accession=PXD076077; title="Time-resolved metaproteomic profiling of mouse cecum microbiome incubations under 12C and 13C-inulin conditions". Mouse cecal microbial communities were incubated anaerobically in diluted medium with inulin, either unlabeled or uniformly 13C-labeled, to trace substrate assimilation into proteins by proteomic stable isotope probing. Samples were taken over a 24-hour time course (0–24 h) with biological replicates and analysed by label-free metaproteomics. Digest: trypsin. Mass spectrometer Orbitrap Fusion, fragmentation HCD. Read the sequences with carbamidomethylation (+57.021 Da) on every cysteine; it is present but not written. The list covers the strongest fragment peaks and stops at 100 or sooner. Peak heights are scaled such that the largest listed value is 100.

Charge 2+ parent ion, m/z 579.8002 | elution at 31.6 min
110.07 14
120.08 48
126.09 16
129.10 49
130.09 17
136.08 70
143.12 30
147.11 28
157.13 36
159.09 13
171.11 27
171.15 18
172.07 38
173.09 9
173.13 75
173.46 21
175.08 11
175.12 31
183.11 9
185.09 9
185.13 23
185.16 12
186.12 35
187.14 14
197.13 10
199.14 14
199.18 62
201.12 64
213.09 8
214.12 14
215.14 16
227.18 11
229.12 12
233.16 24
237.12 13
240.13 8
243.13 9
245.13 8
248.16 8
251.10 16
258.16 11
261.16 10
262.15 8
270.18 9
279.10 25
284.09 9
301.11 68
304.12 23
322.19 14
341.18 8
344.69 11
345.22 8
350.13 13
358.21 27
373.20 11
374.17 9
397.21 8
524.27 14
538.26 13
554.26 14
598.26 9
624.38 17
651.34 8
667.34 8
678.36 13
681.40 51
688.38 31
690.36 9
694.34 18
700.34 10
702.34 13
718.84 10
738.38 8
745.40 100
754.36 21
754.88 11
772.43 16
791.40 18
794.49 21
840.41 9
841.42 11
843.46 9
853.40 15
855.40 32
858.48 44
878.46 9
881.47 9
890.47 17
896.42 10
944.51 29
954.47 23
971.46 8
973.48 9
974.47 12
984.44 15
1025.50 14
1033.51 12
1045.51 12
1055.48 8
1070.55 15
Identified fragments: y1 175.12, y3 345.22, y6 688.38, y6^2 344.69, y7 745.40, y7^2 373.20, y8 858.48, b2 172.07, b3 301.11, b7 667.34, y6-CH4SO 624.38, y7-CH4SO 681.40, y8-CH4SO 794.49, b3-NH3 284.09
Plausible peptides:
  NGEIGPVM(ox)IGR, 0.98
Modifications: oxidation on M8; Formula: C48H83N15O16S; Calculated monoisotopic mass: 1157.5863 Da; Error: -0.4 ppm; Explained intensity: 23%; Backbone bonds with an ion: 7 of 10; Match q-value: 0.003; Precursor neutral mass: 1157.586 Da; Residues the ladder does not order: N1-G2, P6-V7, I9-G10